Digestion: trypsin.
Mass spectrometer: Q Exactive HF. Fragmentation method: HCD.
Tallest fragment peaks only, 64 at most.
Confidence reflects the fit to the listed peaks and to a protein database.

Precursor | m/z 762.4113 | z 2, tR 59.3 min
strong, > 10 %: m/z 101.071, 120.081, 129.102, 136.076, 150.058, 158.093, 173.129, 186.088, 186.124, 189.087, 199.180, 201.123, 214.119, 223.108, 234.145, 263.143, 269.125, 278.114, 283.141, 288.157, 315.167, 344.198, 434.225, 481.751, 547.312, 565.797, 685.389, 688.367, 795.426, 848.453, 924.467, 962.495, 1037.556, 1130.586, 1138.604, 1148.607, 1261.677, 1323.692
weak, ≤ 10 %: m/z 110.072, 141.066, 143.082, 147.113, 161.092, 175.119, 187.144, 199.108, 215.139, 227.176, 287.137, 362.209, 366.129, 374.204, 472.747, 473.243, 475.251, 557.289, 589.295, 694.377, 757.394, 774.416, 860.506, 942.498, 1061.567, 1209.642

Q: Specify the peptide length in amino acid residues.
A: Length: 14 residues.

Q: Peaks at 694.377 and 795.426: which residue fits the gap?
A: Observed 101.049, residue mass 101.048, matched to threonine (T).

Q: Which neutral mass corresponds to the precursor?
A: Subtract 1.00728 from the m/z and multiply the result by 2: 1522.808 Da.

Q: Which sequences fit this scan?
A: {"TVNATLETFLAESK": 0.90}

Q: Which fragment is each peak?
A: immonium F = 120.08, y1-H2O = 129.10, y1 = 147.11, a2 = 173.13, b2 = 201.12, y2 = 234.15, internal NAT-H2O = 269.13, internal NAT = 287.14, b3 = 315.17, internal TFL-H2O = 344.20, internal TFL = 362.21, y4 = 434.23, y5 = 547.31, y6 = 694.38, y7 = 795.43, y8 = 924.47, y9 = 1037.56, y10 = 1138.60, y11 = 1209.64

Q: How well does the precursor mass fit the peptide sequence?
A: m/z (calc) = 762.4012; error = +13.2 ppm.

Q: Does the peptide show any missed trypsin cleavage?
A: None.

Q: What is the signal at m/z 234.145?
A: It is y2 at m/z 234.145: the last 2 residues (SK), charge 1+.